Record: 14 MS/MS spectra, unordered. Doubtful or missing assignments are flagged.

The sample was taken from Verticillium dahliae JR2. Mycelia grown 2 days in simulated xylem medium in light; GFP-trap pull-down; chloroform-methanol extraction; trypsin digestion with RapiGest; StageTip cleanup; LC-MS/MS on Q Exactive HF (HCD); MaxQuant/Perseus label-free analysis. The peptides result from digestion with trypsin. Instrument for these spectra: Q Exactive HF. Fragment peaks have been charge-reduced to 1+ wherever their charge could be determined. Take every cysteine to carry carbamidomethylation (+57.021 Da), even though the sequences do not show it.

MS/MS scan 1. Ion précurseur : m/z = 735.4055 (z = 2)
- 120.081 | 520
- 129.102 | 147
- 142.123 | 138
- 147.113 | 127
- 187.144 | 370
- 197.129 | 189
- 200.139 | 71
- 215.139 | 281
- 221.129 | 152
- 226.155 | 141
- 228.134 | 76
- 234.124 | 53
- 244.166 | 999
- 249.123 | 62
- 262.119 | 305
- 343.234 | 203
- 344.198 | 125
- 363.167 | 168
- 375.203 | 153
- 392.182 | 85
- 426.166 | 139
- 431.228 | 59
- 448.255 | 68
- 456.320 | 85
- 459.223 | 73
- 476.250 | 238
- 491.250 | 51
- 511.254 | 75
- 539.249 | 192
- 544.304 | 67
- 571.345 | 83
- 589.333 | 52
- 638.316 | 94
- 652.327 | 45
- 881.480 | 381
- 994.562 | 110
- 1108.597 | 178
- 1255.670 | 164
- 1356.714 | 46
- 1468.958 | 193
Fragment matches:
- 147.11: y1 +K
- 244.17: y2 +P
- 343.23: y3 +V
- 456.32: y4 +I
- 571.35: y5 +D
- 881.48: y7 +FY
- 994.56: y8 +L
- 1108.60: y9 +N
- 1255.67: y10 +F
- 1356.71: y11 +T
- 215.14: b2 +IT
- 476.25: b4 +FN
- 589.33: b5 +L
- 129.10: y1-H2O
- 226.16: y2-H2O
- 197.13: b2-H2O
- 344.20: b3-H2O
- 459.22: b4-NH3
- 187.14: a2
- 448.26: a4
- 200.14: int NL-CO
- 221.13: int TF-CO
- 228.13: int NL
- 234.12: int FN-CO
- 249.12: int TF
- 262.12: int FN
- 363.17: int TFN
- 375.20: int FNL
- 392.18: int YDI
- 426.17: int FYD
- 491.25: int YDIV
- 539.25: int LFYD
- 120.08: Imm-F
Putative peptide: ITFNLFYDIVPK (0.99)
PTMs: none | Molecular formula: C73H108N14O18 | Theoretical neutral mass: 1468.7966 Da | Error: -0.1 ppm | Observed mass: 1468.796 Da

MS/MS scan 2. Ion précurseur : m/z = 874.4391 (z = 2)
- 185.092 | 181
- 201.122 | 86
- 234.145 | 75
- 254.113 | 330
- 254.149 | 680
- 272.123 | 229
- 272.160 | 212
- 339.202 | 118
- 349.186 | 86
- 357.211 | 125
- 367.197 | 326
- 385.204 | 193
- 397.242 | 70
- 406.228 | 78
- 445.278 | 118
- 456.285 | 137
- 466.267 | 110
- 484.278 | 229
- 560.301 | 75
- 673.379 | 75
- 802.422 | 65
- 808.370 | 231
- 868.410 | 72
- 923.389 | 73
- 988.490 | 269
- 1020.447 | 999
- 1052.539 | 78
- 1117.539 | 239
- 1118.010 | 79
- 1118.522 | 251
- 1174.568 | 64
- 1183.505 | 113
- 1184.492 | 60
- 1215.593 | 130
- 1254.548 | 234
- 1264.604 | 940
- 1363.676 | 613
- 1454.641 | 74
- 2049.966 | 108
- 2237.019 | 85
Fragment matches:
- 445.28: y4
- 560.30: y5 +D
- 673.38: y6 +L
- 802.42: y7 +E
- 988.49: y9 +DA
- 1117.54: y10 +E
- 1264.60: y11 +F
- 1363.68: y12 +V
- 185.09: b2 +SP
- 272.12: b3 +S
- 385.20: b4 +I
- 484.28: b5 +V
- 254.11: b3-H2O
- 367.20: b4-H2O
- 466.27: b5-H2O
- 357.21: a4
- 201.12: int SI
- 397.24: int PSIV
Putative peptide: SPSIVFEDAELDQAVK (0.99)
PTMs: none | Molecular formula: C77H122N18O28 | Theoretical neutral mass: 1746.8676 Da | Error: -2.3 ppm | Observed mass: 1746.864 Da

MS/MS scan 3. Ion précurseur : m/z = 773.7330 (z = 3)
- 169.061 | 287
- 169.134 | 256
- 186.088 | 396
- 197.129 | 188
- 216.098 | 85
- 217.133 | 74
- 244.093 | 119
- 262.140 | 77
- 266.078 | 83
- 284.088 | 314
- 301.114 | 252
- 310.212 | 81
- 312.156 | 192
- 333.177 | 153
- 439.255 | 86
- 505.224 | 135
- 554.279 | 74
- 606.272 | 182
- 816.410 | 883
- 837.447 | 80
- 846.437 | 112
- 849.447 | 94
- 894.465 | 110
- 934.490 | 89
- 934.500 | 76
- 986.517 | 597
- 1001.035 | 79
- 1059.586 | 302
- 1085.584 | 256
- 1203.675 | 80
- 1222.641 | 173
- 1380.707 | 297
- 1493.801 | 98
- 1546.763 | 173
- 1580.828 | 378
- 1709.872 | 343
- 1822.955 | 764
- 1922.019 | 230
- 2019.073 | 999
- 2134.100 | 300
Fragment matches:
- 262.14: y2 +DK
- 333.18: y3 +A
- 505.22: y5 +GD
- 606.27: y6 +T
- 816.41: y8 +PL
- 986.52: y10 +GL
- 1085.58: y11 +V
- 1222.64: y12 +H
- 1380.71: y14 +GT
- 1493.80: y15 +L
- 1580.83: y16 +S
- 1709.87: y17 +E
- 1822.96: y18 +L
- 1922.02: y19 +V
- 2019.07: y20 +P
- 2134.10: y21 +D
- 186.09: b2 +GQ
- 301.11: b3 +D
- 846.44: y17-H2O++
- 1001.04: y20-H2O++
- 169.06: b2-NH3
- 284.09: b3-NH3
- 169.13: int PV-CO
- 197.13: int PV
- 216.10: int QD-CO
- 244.09: int QD
- 310.21: int PVL
- 312.16: int DPV
- 439.26: int PVLE
Putative peptide: GQDPVLESLGTHVGLPLTGDADK (0.99)
PTMs: none | Molecular formula: C100H163N27O36 | Theoretical neutral mass: 2318.1754 Da | Error: +0.8 ppm | Observed mass: 2318.177 Da

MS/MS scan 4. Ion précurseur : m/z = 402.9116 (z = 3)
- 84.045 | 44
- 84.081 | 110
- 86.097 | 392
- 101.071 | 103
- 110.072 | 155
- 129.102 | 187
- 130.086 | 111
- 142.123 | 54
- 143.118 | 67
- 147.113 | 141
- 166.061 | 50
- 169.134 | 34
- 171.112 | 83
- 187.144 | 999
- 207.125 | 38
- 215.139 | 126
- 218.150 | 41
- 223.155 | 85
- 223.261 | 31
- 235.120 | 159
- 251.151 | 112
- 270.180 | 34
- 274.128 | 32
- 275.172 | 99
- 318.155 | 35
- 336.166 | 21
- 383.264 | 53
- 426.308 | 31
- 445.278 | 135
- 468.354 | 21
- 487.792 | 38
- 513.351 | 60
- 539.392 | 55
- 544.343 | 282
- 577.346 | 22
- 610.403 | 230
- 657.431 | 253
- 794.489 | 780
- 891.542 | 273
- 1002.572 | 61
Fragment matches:
- 147.11: y1 +K
- 218.15: y2 +A
- 275.17: y3 +G
- 445.28: y5 +GL
- 544.34: y6 +V
- 657.43: y7 +L
- 794.49: y8 +H
- 891.54: y9 +P
- 215.14: b2 +TL
- 129.10: y1-H2O
- 130.09: y1-NH3
- 487.79: y10-H2O++
- 187.14: a2
- 143.12: int GL-CO
- 171.11: int GL
- 207.13: int PH-CO
- 223.16: int HL-CO
- 235.12: int PH
- 251.15: int HL
- 270.18: int LVG
- 318.16: int TPH-H2O
- 336.17: int TPH
- 383.26: int LVGL
- 84.08: Imm-K-NH3
- 86.10: Imm-L/I
- 110.07: Imm-H
Putative peptide: TLTPHLVGLGAK (0.99)
PTMs: none | Molecular formula: C55H95N15O15 | Theoretical neutral mass: 1205.7132 Da | Error: -0.2 ppm | Observed mass: 1205.713 Da

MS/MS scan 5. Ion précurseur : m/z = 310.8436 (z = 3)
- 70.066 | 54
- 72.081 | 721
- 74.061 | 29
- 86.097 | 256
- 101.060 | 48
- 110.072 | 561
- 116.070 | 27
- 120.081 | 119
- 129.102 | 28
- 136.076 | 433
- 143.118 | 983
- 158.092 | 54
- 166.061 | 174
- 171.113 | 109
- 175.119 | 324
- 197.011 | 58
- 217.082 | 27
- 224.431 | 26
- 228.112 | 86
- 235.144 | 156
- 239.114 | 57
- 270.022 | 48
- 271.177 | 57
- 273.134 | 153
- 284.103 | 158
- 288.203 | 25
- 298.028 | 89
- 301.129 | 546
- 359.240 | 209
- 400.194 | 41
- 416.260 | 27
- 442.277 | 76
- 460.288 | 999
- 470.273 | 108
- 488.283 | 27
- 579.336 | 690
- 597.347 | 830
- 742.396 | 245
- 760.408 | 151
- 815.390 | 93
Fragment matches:
- 175.12: y1 +R
- 288.20: y2 +L
- 359.24: y3 +A
- 460.29: y4 +T
- 597.35: y5 +H
- 760.41: y6 +Y
- 171.11: b2 +AV
- 158.09: y1-NH3
- 271.18: y2-NH3
- 442.28: y4-H2O
- 579.34: y5-H2O
- 742.40: y6-H2O
- 143.12: a2
- 239.11: int HT
- 273.13: int YH-CO
- 301.13: int YH
- 72.08: Imm-V
- 74.06: Imm-T
- 86.10: Imm-L/I
- 110.07: Imm-H
- 136.08: Imm-Y
Putative peptide: AVYHTALR (0.99)
PTMs: none | Molecular formula: C42H67N13O11 | Theoretical neutral mass: 929.5083 Da | Error: +0.7 ppm | Observed mass: 929.509 Da

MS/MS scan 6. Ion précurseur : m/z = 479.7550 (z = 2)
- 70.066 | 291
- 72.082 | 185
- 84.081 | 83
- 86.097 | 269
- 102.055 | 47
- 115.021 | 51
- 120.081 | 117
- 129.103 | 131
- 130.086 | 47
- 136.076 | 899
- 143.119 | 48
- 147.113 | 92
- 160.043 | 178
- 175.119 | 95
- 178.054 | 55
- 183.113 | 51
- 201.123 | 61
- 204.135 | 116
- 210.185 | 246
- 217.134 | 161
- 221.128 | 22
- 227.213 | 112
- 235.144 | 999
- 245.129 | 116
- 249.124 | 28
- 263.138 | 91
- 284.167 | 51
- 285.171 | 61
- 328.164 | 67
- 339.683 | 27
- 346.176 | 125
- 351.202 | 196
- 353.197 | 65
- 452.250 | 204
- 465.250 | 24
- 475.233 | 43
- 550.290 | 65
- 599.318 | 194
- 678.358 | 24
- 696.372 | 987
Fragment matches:
- 147.11: y1 +K
- 204.14: y2 +G
- 351.20: y3 +F
- 452.25: y4 +T
- 599.32: y5 +F
- 696.37: y6 +P
- 263.14: b2 +YV
- 129.10: y1-H2O
- 130.09: y1-NH3
- 678.36: y6-H2O
- 339.68: y6-H2O++
- 245.13: b2-H2O
- 235.14: a2
- 221.13: int FT-CO
- 249.12: int FT
- 328.16: int PFT-H2O
- 346.18: int PFT
- 70.07: Imm-P
- 72.08: Imm-V
- 84.08: Imm-K-NH3
- 120.08: Imm-F
- 136.08: Imm-Y
Putative peptide: YVPFTFGK (0.99)
PTMs: none | Molecular formula: C49H67N9O11 | Theoretical neutral mass: 957.4960 Da | Error: -0.6 ppm | Observed mass: 957.495 Da

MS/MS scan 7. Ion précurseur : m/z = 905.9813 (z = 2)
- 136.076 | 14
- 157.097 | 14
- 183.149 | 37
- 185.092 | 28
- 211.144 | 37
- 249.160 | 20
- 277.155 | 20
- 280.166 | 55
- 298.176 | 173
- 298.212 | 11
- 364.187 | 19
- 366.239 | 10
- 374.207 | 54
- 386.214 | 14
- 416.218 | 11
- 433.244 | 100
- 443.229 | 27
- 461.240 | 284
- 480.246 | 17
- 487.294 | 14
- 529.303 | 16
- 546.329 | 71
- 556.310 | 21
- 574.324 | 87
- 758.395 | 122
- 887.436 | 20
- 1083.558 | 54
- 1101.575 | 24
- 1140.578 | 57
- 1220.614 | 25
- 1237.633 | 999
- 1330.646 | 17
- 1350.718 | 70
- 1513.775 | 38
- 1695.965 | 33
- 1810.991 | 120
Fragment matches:
- 386.21: y4
- 758.40: y7 +PQF
- 887.44: y8 +E
- 1083.56: y10 +PV
- 1140.58: y11 +G
- 1237.63: y12 +P
- 1350.72: y13 +I
- 1513.78: y14 +Y
- 185.09: b2 +SP
- 298.18: b3 +I
- 461.24: b4 +Y
- 574.32: b5 +I
- 1220.61: y12-NH3
- 280.17: b3-H2O
- 443.23: b4-H2O
- 556.31: b5-H2O
- 157.10: a2
- 433.24: a4
- 546.33: a5
- 183.15: int PI-CO
- 211.14: int PI
- 249.16: int IY-CO
- 277.16: int IY
- 374.21: int PIY
- 480.25: int PGPVE
- 487.29: int PIYI
- 136.08: Imm-Y
Putative peptide: SPIYIPGPVEPQFGPGR (0.99)
PTMs: none | Molecular formula: C85H127N21O23 | Theoretical neutral mass: 1809.9414 Da | Error: +3.7 ppm | Observed mass: 1809.948 Da

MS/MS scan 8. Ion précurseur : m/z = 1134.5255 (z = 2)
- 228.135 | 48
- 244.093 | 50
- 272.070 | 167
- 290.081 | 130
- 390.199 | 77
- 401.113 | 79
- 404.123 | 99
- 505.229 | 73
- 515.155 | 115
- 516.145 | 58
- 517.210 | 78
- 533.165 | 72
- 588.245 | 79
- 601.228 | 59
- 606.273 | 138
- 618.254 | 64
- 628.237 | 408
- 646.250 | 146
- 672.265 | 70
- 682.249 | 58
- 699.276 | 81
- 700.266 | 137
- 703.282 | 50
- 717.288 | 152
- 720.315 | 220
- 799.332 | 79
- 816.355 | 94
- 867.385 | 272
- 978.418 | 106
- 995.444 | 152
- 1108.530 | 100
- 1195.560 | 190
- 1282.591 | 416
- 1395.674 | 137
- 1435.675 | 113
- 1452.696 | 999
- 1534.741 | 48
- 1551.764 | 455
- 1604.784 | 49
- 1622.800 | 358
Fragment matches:
- 390.20: y3 +NEK
- 505.23: y4 +D
- 606.27: y5 +T
- 720.32: y6 +N
- 867.39: y7 +F
- 995.44: y8 +Q
- 1108.53: y9 +L
- 1195.56: y10 +S
- 1282.59: y11 +S
- 1395.67: y12 +L
- 1452.70: y13 +G
- 1551.76: y14 +V
- 1622.80: y15 +A
- 290.08: b2 +EC
- 533.17: b4 +EN
- 646.25: b5 +L
- 717.29: b6 +A
- 816.36: b7 +V
- 978.42: y8-NH3
- 1435.68: y13-NH3
- 1534.74: y14-NH3
- 1604.78: y15-H2O
- 272.07: b2-H2O
- 401.11: b3-H2O
- 515.16: b4-H2O
- 516.15: b4-NH3
- 628.24: b5-H2O
- 699.28: b6-H2O
- 700.27: b6-NH3
- 799.33: b7-NH3
- 618.25: a5
- 228.14: int NL
- 244.09: int EN
- 404.12: int CEN
- 517.21: int CENL
Putative peptide: ECENLAVGLSSLQFNTDNEK (0.99)
PTMs: only the fixed ones | Molecular formula: C94H150N26O37S | Theoretical neutral mass: 2267.0376 Da | Error: -0.5 ppm | Observed mass: 2267.036 Da

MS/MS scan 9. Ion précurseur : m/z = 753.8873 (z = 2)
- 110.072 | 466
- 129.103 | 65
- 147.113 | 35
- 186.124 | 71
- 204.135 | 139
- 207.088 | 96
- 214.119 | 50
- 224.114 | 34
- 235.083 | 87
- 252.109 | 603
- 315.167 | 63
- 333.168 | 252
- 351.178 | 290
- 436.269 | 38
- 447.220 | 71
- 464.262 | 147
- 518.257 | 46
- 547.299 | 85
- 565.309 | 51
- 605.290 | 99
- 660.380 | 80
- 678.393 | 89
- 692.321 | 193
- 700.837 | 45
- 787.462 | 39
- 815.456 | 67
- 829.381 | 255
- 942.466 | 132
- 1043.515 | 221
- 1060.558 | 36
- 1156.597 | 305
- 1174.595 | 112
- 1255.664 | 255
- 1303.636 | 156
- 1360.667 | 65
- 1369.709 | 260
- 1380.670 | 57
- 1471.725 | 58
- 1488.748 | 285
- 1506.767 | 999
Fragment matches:
- 147.11: y1 +K
- 204.14: y2 +G
- 447.22: y4 +NE
- 518.26: y5 +A
- 605.29: y6 +S
- 692.32: y7 +S
- 829.38: y8 +H
- 942.47: y9 +L
- 1043.52: y10 +T
- 1156.60: y11 +L
- 1255.66: y12 +V
- 1369.71: y13 +N
- 252.11: b2 +HN
- 351.18: b3 +V
- 464.26: b4 +L
- 565.31: b5 +T
- 678.39: b6 +L
- 815.46: b7 +H
- 1060.56: b10 +SSA
- 1174.60: b11 +N
- 1303.64: b12 +E
- 1360.67: b13 +G
- 129.10: y1-H2O
- 186.12: y2-H2O
- 315.17: y3-H2O
- 235.08: b2-NH3
- 333.17: b3-H2O
- 547.30: b5-H2O
- 660.38: b6-H2O
- 224.11: a2
- 436.27: a4
- 787.46: a7
- 1506.77: prec
- 214.12: int NV
- 110.07: Imm-H
Putative peptide: HNVLTLHSSANEGK (0.99)
PTMs: none | Molecular formula: C63H103N21O22 | Theoretical neutral mass: 1505.7587 Da | Error: +0.9 ppm | Observed mass: 1505.760 Da

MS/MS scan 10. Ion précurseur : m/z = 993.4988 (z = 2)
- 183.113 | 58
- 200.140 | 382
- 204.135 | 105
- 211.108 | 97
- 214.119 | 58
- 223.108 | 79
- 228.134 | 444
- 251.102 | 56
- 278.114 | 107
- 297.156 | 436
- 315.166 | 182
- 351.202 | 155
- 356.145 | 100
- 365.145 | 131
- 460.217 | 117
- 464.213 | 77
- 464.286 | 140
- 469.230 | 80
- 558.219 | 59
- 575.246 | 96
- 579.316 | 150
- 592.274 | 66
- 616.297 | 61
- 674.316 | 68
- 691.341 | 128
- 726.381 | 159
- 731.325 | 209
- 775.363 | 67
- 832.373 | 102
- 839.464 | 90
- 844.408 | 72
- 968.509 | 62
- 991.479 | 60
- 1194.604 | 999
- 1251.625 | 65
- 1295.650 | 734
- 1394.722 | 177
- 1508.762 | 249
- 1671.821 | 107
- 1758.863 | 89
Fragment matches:
- 204.14: y2 +GK
- 351.20: y3 +F
- 464.29: y4 +L
- 579.32: y5 +D
- 726.38: y6 +F
- 839.46: y7 +L
- 968.51: y8 +E
- 1194.60: y10 +PE
- 1295.65: y11 +T
- 1394.72: y12 +V
- 1508.76: y13 +N
- 1671.82: y14 +Y
- 1758.86: y15 +S
- 228.13: b2 +NL
- 315.17: b3 +S
- 592.27: b5 +YN
- 691.34: b6 +V
- 211.11: b2-NH3
- 297.16: b3-H2O
- 460.22: b4-H2O
- 575.25: b5-NH3
- 674.32: b6-NH3
- 775.36: b7-NH3
- 200.14: a2
- 214.12: int NV
- 223.11: int SY-CO
- 251.10: int SY
- 278.11: int YN
- 356.15: int PEE
- 365.15: int SYN
- 464.21: int SYNV
- 469.23: int PEEL
- 616.30: int PEELF
- 731.33: int PEELFD
Putative peptide: NLSYNVTPEELFDLFGK (0.99)
PTMs: none | Molecular formula: C92H136N20O29 | Theoretical neutral mass: 1984.9782 Da | Error: +2.4 ppm | Observed mass: 1984.983 Da

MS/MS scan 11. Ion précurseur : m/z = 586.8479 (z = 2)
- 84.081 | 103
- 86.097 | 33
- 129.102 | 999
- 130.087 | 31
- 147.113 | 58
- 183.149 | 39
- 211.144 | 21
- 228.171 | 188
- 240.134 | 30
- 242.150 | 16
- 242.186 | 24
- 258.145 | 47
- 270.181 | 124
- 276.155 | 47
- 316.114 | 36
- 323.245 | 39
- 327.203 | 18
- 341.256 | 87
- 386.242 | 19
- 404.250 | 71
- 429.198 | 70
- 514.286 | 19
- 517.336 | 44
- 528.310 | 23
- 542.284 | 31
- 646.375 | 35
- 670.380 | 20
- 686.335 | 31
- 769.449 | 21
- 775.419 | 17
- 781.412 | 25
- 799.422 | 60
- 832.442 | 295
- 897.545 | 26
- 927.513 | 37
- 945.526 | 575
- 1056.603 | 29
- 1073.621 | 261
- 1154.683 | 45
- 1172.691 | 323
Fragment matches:
- 147.11: y1 +K
- 276.16: y2 +E
- 404.25: y3 +K
- 517.34: y4 +I
- 646.38: y5 +E
- 775.42: y6 +E
- 832.44: y7 +G
- 945.53: y8 +L
- 1073.62: y9 +K
- 228.17: b2 +VK
- 341.26: b3 +L
- 769.45: b7
- 897.55: b8 +K
- 129.10: y1-H2O
- 130.09: y1-NH3
- 258.15: y2-H2O
- 386.24: y3-H2O
- 927.51: y8-H2O
- 1056.60: y9-NH3
- 528.31: y9-H2O++
- 211.14: b2-NH3
- 323.25: b3-H2O
- 1172.69: prec
- 242.19: int KL
- 316.11: int GEE
- 429.20: int LGEE
- 84.08: Imm-K-NH3
- 86.10: Imm-L/I
Putative peptide: VKLGEEIKEK (0.99)
PTMs: none | Molecular formula: C52H93N13O17 | Theoretical neutral mass: 1171.6812 Da | Error: +0.0 ppm | Observed mass: 1171.681 Da

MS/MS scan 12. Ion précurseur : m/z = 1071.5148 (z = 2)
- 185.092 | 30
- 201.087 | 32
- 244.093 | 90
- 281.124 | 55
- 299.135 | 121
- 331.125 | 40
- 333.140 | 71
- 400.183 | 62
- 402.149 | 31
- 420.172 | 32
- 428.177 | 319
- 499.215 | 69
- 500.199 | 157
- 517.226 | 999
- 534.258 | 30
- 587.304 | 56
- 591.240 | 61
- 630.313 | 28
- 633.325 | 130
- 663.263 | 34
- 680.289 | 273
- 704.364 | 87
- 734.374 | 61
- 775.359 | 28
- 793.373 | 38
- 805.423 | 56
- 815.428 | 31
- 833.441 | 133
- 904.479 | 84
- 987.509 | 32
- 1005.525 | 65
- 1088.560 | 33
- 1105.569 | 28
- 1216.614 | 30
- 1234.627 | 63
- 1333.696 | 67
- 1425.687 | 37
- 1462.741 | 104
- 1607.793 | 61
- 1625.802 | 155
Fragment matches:
- 333.14: y3 +NEA
- 420.17: y4 +S
- 517.23: y5 +P
- 680.29: y6 +Y
- 587.30: b5
- 734.37: b6 +F
- 833.44: b7 +V
- 904.48: b8 +A
- 1005.53: b9 +T
- 1234.63: b11 +TQ
- 1333.70: b12 +V
- 1462.74: b13 +E
- 1625.80: b14 +Y
- 201.09: y2-H2O
- 499.22: y5-H2O
- 500.20: y5-NH3
- 663.26: y6-NH3
- 815.43: b7-H2O
- 987.51: b9-H2O
- 1088.56: b10-H2O
- 1216.61: b11-H2O
- 1607.79: b14-H2O
- 185.09: int PS
- 244.09: int NE
- 281.12: int PSN-H2O
- 299.14: int PSN
- 331.13: int SNE
- 428.18: int PSNE
- 534.26: int KEEF
Putative peptide: SIKEEFVATTQVEYPSNEA (0.99)
PTMs: none | Molecular formula: C94H144N22O35 | Theoretical neutral mass: 2141.0164 Da | Error: -0.7 ppm | Observed mass: 2141.015 Da

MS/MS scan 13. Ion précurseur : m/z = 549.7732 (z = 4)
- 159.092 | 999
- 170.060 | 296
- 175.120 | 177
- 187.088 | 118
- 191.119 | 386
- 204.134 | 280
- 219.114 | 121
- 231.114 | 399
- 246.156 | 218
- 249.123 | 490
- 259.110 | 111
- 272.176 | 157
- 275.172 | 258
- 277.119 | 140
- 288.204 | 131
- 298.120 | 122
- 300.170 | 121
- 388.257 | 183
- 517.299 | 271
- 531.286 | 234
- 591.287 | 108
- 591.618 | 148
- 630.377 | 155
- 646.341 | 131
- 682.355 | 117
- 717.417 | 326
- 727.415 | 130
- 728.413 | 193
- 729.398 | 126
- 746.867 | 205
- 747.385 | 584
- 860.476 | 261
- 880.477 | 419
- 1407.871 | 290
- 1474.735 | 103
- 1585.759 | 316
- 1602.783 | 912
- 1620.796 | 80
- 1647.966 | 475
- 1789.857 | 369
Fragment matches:
- 204.13: y2 +GK
- 275.17: y3 +A
- 388.26: y4 +L
- 517.30: y5 +E
- 646.34: y6 +E
- 747.39: y7 +T
- 860.48: y8 +L
- 682.36: y13++
- 746.87: y14++ +E
- 1620.80: y15 +Q
- 277.12: b2 +EF
- 1474.74: y14-H2O
- 1602.78: y15-H2O
- 1789.86: y16-NH3
- 259.11: b2-H2O
- 249.12: a2
- 272.18: int LW-CO
- 300.17: int LW
- 159.09: Imm-W
Putative peptide: EFLWQEGHTAHLTEELAGK (0.99)
PTMs: none | Molecular formula: C99H146N26O31 | Theoretical neutral mass: 2195.0647 Da | Error: -0.5 ppm | Observed mass: 2195.064 Da

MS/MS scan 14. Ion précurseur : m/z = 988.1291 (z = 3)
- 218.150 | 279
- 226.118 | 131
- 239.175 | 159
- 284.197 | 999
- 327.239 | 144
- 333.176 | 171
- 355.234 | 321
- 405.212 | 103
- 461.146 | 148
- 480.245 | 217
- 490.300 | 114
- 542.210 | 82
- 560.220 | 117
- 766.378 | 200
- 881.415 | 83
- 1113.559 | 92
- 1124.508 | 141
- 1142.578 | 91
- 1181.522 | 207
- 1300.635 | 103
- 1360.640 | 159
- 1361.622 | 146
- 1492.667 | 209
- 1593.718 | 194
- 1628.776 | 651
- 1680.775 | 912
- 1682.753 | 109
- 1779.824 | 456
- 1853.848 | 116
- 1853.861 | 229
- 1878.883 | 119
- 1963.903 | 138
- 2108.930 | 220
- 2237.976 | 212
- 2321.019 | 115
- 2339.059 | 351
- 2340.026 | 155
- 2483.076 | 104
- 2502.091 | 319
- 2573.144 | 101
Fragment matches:
- 766.38: y6
- 1113.56: y9 +SFI
- 1628.78: y14
- 1853.86: y16 +PQ
- 1963.90: y17-H2O
Putative peptide: FEQSNFDLQPQPESAMSFIHEEPVR (0.60)
Observed mass: 2961.365 Da